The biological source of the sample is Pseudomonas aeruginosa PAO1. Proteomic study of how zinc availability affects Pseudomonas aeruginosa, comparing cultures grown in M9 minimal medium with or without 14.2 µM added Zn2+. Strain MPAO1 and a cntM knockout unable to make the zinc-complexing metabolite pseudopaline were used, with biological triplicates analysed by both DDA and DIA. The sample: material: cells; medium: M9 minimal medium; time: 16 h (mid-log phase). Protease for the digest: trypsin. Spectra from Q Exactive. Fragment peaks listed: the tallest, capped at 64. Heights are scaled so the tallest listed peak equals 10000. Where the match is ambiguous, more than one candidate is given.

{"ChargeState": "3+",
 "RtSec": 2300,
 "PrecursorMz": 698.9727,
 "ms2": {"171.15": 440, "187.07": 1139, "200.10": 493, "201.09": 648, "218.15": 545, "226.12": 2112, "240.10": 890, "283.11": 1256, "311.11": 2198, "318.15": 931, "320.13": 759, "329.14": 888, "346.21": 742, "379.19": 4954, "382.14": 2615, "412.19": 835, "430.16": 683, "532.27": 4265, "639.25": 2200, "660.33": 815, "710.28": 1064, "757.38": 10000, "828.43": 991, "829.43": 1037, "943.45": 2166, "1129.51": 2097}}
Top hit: M[+15.9949]YAEQAQQGEDAPQGEQAK (99%)
Modified residues: oxidation on M1; Molecular formula: C85H131N25O35S; Calculated mass: 2093.8960 Da; Precursor error: +0.1 ppm; Bonds covered: 12 of 18; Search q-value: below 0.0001; Protein: Chaperone protein DnaK (dnaK, Q9HV43); Neutral mass: 2093.896 Da; Stretches of unproven order: M1-Y2, E4-Q5, G9-E10, G15-E16, A18-K19
Fragment assignments:
y2 218.15
y3 346.21
y5 532.27
y6 660.33
y7 757.38
y7²⁺ 379.19
y8 828.43
y9 943.45
y11 1129.51
b2 311.11
b3 382.14
b5 639.25
b6 710.28
b3-CH4SO 318.15
a2 283.11
int GE 187.07
int QA 200.10
int AE 201.09
int PQ 226.12
int AEQ 329.14
int QGED 430.16
y8 13C 829.43